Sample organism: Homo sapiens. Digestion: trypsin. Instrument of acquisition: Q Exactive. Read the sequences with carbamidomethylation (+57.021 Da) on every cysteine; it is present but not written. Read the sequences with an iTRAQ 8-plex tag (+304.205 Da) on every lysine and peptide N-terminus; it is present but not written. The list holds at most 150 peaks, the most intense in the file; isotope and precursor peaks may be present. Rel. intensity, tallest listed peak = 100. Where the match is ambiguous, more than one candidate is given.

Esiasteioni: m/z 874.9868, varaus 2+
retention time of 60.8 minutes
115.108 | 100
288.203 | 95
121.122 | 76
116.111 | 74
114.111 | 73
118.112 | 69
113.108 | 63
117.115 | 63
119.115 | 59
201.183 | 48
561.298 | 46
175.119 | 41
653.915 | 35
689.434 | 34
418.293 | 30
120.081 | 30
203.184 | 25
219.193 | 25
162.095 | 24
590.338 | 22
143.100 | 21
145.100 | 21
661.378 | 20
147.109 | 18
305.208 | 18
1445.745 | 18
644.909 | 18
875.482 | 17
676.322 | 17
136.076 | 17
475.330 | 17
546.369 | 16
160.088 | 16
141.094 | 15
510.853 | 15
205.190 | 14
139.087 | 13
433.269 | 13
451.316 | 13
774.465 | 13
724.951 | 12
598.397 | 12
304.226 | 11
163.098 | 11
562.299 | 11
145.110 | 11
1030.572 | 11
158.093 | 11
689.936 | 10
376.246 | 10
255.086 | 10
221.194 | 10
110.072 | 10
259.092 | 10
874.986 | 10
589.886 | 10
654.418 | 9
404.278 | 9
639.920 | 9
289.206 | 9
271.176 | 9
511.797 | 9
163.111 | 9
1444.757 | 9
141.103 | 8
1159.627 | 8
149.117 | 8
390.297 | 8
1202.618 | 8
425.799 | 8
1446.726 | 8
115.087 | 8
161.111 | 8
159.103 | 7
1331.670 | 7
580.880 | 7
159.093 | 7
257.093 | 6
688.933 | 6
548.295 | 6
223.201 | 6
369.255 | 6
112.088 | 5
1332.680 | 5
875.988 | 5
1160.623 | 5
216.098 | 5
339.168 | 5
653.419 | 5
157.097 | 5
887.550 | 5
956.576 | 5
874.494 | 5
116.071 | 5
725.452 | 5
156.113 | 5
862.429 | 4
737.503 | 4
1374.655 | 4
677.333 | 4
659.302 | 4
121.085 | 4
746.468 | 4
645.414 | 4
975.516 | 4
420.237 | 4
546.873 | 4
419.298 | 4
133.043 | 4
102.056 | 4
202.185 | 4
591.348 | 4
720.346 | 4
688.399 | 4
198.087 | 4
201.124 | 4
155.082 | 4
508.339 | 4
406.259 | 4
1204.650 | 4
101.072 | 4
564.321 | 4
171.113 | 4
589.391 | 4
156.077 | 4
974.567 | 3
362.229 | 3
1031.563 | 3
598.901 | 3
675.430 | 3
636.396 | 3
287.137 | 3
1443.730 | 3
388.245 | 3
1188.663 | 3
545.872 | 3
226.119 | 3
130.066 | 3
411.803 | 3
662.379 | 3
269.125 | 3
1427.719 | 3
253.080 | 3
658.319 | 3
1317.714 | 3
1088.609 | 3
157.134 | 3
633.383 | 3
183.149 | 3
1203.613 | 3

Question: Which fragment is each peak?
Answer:
mz,ion
175.12,y1 +R
288.20,y2 +L
561.30,y5 +GTD
676.32,y6 +N[Deamidated]
862.43,y8 +SV
975.52,y9 +L
1088.61,y10 +I
1159.63,y11 +A
1331.67,y13 +GD
418.29,b1 +L
590.34,b3 +GD
661.38,b4 +A
774.47,b5 +I
887.55,b6 +L
974.57,b7 +S
1188.66,b9 +VN[Deamidated]
158.09,y1-NH3
271.18,y2-NH3
658.32,y6-H2O
659.30,y6-NH3
956.58,b7-H2O
1444.76,b12-NH3
390.30,a1
633.38,a4
746.47,a5
874.99,precursor²⁺
112.09,imm R-NH3
113.11,reporter ion
114.11,reporter ion
115.11,reporter ion
116.11,reporter ion
117.12,reporter ion
118.11,reporter ion
119.12,reporter ion
121.12,reporter ion
289.21,y2 iso1
419.30,b1 iso1
562.30,y5 iso1
662.38,b4 iso1
875.48,precursor²⁺ iso1
875.99,precursor²⁺ iso2
1160.62,y11 iso1
1332.68,y13 iso1

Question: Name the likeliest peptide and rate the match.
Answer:
#1 LGDAILSVN[Deamidated]GTDLR (99%)